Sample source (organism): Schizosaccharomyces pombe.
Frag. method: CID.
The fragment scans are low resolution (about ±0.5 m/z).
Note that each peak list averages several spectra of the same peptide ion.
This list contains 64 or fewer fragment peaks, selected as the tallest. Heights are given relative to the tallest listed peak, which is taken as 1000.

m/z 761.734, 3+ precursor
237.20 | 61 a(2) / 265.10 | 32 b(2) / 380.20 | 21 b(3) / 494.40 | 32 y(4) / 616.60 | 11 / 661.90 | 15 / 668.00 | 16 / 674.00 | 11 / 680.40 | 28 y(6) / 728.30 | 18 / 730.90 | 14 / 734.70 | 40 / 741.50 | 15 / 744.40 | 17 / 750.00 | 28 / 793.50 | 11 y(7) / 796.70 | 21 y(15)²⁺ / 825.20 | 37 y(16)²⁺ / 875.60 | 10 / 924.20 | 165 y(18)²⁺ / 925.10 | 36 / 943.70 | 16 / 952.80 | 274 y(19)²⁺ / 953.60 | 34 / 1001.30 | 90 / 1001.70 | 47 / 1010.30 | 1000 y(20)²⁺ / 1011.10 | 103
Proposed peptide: TYDGPTGGIVTVLSELGEPIHK
Probability correct: 0.90
Modifications: none; Monoisotopic mass: 2282.1794 Da; Cleavages seen: 8 of 21; Protein: Fatty acid synthase subunit beta (fas1, Q9UUG0); Organism: Schizosaccharomyces pombe